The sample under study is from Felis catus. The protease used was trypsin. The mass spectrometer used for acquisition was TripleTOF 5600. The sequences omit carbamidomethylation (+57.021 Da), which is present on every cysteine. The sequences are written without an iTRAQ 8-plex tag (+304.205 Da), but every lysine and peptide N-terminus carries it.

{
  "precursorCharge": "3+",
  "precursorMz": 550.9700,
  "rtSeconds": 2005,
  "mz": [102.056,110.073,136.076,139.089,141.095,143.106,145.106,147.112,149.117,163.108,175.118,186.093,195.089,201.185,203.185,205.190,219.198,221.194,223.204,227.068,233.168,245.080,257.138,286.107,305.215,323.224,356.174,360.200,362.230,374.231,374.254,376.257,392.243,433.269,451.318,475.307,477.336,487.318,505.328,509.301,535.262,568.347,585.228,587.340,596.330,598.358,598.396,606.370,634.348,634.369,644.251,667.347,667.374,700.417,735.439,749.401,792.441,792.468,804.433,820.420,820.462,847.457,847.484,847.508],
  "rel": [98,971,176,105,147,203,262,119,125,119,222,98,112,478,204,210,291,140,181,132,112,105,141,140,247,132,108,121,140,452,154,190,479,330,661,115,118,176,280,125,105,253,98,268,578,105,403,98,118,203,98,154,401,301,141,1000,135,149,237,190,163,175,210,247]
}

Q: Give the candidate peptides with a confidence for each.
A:
- AGYAHFLNIQGR (0.99)

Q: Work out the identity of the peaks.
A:
| m/z | ion |
|---|---|
| 110.073 | Imm-H |
| 136.076 | Imm-Y |
| 175.118 | y1 |
| 305.215 | tag ion |
| 356.174 | AHF internal |
| 360.200 | y3 |
| 376.257 | b1 |
| 433.269 | b2 |
| 568.347 | a3 |
| 596.330 | b3 |
| 667.374 | b4 |
| 700.417 | y6 |
| 804.433 | b5 |
| 847.484 | y7 |

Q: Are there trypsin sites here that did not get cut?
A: No, none.

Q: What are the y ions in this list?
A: y1, y3, y6 and y7.

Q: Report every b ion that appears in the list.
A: b1, b2, b3, b4 and b5.

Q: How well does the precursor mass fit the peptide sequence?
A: Compared with the calculated m/z (550.9721), the error amounts to -3.8 ppm.